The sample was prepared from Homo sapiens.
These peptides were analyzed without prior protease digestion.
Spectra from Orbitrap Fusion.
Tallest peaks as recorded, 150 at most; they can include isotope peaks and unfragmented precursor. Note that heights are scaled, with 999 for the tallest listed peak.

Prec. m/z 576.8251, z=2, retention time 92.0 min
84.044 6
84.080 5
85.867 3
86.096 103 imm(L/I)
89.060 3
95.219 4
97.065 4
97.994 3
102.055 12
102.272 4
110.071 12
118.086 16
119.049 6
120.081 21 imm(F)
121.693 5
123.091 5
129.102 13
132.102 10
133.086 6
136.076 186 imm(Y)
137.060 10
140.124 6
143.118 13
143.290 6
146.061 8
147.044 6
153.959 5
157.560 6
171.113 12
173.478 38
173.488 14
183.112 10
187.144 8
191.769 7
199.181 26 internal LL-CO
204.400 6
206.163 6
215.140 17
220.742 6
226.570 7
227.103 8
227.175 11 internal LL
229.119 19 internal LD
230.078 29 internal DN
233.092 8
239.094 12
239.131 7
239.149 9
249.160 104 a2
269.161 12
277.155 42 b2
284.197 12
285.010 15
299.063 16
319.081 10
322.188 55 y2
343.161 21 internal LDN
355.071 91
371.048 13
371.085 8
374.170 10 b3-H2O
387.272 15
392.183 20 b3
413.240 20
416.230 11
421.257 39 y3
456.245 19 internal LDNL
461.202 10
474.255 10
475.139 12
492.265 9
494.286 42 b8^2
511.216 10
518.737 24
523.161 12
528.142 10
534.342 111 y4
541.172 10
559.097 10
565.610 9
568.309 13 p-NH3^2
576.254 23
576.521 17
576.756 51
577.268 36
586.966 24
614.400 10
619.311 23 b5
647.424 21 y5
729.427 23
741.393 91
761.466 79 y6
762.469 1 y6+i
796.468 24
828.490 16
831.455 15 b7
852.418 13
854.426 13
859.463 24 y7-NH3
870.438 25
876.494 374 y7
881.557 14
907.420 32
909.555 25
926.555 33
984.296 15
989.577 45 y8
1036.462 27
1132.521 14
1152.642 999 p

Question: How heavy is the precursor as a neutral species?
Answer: Subtract 1.00728 from the m/z and multiply the result by 2: 1151.636 Da.

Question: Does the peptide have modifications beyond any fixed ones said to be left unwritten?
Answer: No modification to report.

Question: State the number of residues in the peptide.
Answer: A total of 9 residues.

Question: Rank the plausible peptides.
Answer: YLDNLLVRF (secure, 99%)
Probable second peptide in the scan: GLLEPEVFHL (2+), giving y1 132.102, b2 171.113, y2 269.161, b3 284.197, b4 413.240, y3 416.230, y6 741.393, y7 870.438